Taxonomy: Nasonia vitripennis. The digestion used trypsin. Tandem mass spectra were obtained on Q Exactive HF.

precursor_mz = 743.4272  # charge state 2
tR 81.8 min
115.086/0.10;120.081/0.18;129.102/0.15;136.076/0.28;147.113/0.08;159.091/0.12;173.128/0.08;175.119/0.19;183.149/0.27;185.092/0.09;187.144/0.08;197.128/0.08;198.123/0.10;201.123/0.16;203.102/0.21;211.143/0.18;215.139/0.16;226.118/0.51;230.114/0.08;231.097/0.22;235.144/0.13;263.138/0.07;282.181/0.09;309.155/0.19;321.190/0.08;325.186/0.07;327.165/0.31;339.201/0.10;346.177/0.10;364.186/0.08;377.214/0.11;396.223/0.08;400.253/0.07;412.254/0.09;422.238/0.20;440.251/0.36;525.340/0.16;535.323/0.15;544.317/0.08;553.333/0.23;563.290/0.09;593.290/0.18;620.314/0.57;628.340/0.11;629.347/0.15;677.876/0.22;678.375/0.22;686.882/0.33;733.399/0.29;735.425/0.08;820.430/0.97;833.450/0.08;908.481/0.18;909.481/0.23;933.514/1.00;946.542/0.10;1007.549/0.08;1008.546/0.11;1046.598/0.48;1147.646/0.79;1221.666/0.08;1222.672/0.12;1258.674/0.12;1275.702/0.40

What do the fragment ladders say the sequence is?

In neutral form, the 2+ precursor at m/z 743.4272 has a mass of 1484.840 Da.

y series, C-terminal end first, starting from the mass of water plus a proton (19.018):
y1 175.119: +156.101 = R
y3 377.214: +202.095 = a mass that would fit A + M, or T + T
y4 563.290: +186.076 = W
y5 620.314: +57.024 = G
y6 733.399: +113.085 = L/I
y7 820.430: +87.031 = S
y8 933.514: +113.084 = L/I
y9 1046.598: +113.084 = L/I
y10 1147.646: +101.048 = T
y11 1275.702: +128.056 = Q
Taking the last y ion from MH+ leaves 210.15 = a mass that would fit L/I + P

b ions: N-terminus first, starting mass one proton (1.007):
b2 211.143: +210.136 = a mass that would fit L/I + P
b3 339.201: +128.058 = Q
b4 440.251: +101.050 = T
b5 553.333: +113.082 = L/I

Result: {210.136}QTLLSLGW{202.095}R, incomplete where a mass is shown. I and L are not distinguished.

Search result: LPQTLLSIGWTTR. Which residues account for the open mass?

Gap 210.136 -> LP (210.137)
Gap 202.095 -> TT (202.095)
Calculated mass 1484.835 Da; observed 1484.840 Da.

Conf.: high, 99%
Fragment ions: 933.514 is y8; 820.430 is y7; 1147.646 is y10; 620.314 is y5; 226.118 is PQ internal; 1046.598 is y9; 1275.702 is y11; 440.251 is b4; 686.882 is y12^2; 327.165 is PQT internal; 733.399 is y6; 183.149 is a2; 553.333 is b5; 678.375 is y12-17^2; 677.876 is y12-18^2; 203.102 is TT internal; 422.238 is b4-18; 309.155 is PQT-18 internal; 175.119 is y1; 211.143 is b2; 525.340 is a5; 201.123 is LS internal; 215.139 is TL internal; 535.323 is b5-18; 629.347 is y11-18^2; 1258.674 is y11-17; 159.091 is imm(W); 377.214 is y3; 198.123 is PQ-28 internal; 339.201 is b3; 563.290 is y4; 412.254 is a4; 185.092 is TT-18 internal; 197.128 is TL-18 internal; 321.190 is b3-18; 230.114 is QT internal; 173.128 is LS-28 internal; 187.144 is TL-28 internal